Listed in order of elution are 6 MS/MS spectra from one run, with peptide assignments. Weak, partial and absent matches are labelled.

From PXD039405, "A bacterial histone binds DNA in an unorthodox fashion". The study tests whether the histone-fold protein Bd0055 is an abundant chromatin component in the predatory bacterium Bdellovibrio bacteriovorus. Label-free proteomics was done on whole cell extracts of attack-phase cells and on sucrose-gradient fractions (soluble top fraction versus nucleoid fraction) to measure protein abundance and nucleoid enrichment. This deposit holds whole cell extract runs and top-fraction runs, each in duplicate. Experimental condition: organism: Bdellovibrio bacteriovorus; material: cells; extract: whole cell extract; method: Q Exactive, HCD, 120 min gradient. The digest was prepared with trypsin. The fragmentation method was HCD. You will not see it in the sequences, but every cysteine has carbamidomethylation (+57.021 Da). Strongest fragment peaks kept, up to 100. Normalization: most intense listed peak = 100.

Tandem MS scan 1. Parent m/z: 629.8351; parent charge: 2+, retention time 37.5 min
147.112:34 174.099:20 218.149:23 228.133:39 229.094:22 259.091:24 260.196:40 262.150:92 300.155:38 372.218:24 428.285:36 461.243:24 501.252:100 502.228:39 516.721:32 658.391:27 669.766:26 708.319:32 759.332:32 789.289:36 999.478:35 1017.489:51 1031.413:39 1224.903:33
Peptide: no reliable match

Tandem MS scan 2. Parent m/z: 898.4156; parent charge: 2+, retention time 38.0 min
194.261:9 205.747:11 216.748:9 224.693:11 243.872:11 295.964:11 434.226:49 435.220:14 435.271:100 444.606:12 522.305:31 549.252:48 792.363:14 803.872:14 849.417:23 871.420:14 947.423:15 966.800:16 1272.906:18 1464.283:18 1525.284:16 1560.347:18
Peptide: unidentified

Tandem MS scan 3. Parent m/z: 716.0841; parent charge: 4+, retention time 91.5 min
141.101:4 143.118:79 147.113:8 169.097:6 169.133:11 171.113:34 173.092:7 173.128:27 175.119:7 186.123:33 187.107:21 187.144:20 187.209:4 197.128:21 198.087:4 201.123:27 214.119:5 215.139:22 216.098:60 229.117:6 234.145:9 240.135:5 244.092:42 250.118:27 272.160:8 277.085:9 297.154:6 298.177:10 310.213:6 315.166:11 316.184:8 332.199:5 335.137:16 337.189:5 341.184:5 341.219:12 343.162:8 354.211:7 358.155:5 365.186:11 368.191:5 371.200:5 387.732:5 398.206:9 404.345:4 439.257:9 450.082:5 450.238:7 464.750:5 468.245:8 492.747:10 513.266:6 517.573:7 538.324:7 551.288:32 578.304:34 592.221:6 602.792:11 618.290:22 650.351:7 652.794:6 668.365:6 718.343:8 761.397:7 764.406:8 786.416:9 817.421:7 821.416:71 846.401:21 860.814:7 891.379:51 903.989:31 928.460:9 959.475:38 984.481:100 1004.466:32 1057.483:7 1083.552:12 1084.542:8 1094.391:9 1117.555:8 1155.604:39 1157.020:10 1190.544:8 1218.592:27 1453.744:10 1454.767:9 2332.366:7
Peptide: not identified

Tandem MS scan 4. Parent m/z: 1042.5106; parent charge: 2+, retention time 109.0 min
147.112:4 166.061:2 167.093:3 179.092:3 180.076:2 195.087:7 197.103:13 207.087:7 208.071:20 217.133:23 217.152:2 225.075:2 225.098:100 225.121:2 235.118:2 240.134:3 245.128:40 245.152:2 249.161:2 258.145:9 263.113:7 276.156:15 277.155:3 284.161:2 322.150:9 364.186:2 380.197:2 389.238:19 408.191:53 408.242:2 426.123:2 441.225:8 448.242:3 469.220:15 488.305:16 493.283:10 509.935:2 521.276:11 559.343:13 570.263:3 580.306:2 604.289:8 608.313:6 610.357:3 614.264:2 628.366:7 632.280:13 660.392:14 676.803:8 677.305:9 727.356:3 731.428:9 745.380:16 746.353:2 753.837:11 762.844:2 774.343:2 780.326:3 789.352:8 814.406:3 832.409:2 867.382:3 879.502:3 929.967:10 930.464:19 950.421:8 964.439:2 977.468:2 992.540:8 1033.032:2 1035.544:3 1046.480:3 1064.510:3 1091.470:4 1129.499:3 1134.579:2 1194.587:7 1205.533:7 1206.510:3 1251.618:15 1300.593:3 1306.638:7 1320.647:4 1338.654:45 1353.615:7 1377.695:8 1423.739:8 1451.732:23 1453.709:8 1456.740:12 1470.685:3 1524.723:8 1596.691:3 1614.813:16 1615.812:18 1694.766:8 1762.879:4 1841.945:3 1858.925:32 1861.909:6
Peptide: no peptide assigned

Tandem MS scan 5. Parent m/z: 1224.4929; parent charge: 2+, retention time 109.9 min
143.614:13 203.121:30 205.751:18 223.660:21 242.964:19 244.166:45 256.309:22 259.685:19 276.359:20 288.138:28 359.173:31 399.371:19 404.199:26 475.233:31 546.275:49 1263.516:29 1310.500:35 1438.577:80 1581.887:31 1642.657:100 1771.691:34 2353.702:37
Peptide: unassigned

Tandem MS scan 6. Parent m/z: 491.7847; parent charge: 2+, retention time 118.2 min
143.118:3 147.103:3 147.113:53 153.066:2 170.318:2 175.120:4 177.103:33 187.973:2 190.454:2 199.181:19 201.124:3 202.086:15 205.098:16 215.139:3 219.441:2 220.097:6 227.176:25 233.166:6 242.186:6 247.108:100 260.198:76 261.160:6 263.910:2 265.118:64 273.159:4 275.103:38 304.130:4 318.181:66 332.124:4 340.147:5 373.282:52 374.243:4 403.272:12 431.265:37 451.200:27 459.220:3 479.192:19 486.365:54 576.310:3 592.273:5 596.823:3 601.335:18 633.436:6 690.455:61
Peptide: EYGFIILK
Confidence in the match: 98%
Explained peaks:
mz,ion
260.198,y2
318.181,int. GFI
265.118,a2
690.455,y6
486.365,y4
147.113,y1
373.282,y3
275.103,b2-H2O
431.265,int. GFII
177.103,int. GF-CO
227.176,int. II
199.181,int. II-CO
479.192,b4-H2O
205.098,int. GF
242.186,y2-H2O
633.436,y5
233.166,int. FI-CO
261.160,int. FI
592.273,b5-H2O
332.124,b3-H2O
374.243,int. FII